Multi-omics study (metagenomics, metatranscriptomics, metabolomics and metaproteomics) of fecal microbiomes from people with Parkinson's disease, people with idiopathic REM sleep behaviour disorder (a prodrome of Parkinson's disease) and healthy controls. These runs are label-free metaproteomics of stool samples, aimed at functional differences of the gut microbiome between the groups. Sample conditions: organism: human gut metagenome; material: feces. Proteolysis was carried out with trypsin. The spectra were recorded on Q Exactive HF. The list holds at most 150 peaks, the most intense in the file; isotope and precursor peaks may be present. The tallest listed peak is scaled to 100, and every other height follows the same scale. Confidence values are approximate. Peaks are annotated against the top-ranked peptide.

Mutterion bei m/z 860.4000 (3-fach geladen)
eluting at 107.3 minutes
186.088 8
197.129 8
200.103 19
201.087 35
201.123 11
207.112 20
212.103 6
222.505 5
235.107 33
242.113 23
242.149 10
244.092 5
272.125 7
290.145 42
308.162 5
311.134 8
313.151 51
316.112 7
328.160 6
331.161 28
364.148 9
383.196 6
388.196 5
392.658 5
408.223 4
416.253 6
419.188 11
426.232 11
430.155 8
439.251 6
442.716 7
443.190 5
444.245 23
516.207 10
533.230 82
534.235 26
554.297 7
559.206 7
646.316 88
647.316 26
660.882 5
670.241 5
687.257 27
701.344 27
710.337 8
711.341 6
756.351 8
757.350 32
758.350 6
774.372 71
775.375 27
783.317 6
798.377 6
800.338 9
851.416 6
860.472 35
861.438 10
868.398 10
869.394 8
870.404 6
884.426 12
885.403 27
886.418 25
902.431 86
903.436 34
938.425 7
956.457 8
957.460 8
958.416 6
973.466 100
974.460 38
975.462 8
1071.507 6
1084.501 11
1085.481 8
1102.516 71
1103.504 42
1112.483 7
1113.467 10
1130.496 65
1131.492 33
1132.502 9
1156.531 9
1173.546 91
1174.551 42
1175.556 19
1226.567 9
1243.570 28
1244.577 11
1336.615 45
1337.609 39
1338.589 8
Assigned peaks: 973.466: y8, 1173.546: y10, 646.316: y5, 902.431: y7, 533.230: y4, 1102.516: y9, 774.372: y6, 1130.496: b11, 313.151: b4-H2O, 1336.615: y11, 1103.504: y9+i, 1174.551: y10+i, 290.145: y2, 1337.609: y11+i, 974.460: y8+i, 201.087: AE internal, 903.436: y7+i, 1131.492: b11+i, 235.107: YA internal, 757.350: y6-NH3, 331.161: b4, 1243.570: b12, 775.375: y6+i, 885.403: y7-NH3, 701.344: b7, 647.316: y5+i, 534.235: y4+i, 886.418: b9, 444.245: b5, 242.113: b3-H2O, 207.112: YA-CO internal, 1175.556: y10+2i, 200.103: AQ internal, 884.426: y7-H2O, 1244.577: b12+i, 419.188: y3, 1084.501: y9-H2O, 426.232: b5-H2O, 516.207: y4-NH3, 1113.467: b11-NH3, 242.149: IQ internal, 364.148: YAE internal, 1132.502: b11+2i, 1156.531: y10-NH3, 975.462: y8+2i, 186.088: NA internal, 430.155: NAED internal, 1085.481: y9-NH3, 554.297: b6-H2O, 316.112: AED internal, 272.125: AEA internal, 1112.483: b11-H2O, 442.716: y7-H2O²⁺, 758.350: y6-NH3+i, 328.160: AQQ internal, 416.253: a5, 443.190: QENA internal, 244.092: EN internal
Putative peptide: TASAIQENAEDIYAEAQQINEDR (very high)
Matched intensity: 85%; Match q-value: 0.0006; Stretches of unproven order: T1-A4, Q6-E7, N8-A9, E10-D11, D22-R23